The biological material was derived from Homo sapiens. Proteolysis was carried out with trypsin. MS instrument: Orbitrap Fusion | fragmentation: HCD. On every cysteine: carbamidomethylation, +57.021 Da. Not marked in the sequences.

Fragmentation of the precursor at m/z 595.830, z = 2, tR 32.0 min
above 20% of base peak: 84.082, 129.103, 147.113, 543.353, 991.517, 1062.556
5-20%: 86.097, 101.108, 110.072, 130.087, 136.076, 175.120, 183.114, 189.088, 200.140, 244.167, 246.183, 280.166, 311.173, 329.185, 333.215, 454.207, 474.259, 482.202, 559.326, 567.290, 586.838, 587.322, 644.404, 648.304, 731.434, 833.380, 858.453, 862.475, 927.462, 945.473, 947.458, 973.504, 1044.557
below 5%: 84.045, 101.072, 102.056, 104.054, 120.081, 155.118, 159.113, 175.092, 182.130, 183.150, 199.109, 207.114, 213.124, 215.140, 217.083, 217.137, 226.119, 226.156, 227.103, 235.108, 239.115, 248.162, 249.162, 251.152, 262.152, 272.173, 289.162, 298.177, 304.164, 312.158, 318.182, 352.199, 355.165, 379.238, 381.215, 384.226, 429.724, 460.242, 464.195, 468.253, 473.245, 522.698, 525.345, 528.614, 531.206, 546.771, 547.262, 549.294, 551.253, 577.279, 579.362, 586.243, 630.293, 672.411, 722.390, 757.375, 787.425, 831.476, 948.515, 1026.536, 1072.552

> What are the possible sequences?
KAEMSTPLSVK
Chance of being right: 0.99

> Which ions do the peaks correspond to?
84.045 → imm(E-H2O)
84.082 → imm(K-NH3)
86.097 → imm(L/I)
101.108 → a1
102.056 → imm(E)
104.054 → imm(M)
129.103 → y1-H2O
130.087 → y1-NH3
147.113 → y1
182.130 → b2-H2O
183.114 → b2-NH3
189.088 → int. ST
199.109 → int. TP
200.140 → b2
246.183 → y2
280.166 → int. PLS-H2O
298.177 → int. PLS
311.173 → b3-H2O
312.158 → b3-NH3
329.185 → b3
333.215 → y3
429.724 → b8++
473.245 → b9++
525.345 → y5-H2O
543.353 → y5
547.262 → b5
587.322 → precursor-NH3++
630.293 → b6-H2O
644.404 → y6
648.304 → b6
731.434 → y7
858.453 → b8
862.475 → y8
927.462 → b9-H2O
945.473 → b9
973.504 → y9-H2O
991.517 → y9
1026.536 → b10-H2O
1044.557 → b10
1062.556 → y10

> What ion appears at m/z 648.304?
m/z 648.304 is due to b6, that is, the first 6 residues (KAEMST), charge 1+.

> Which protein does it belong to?
Receptor-interacting serine/threonine-protein kinase 1 (RIPK1, Q13546), residues 105 to 115.

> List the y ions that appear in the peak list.
y1, y2, y3, y5, y6, y7, y8, y9 and y10.

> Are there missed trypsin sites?
No cut occurred after K1, so the count is 1.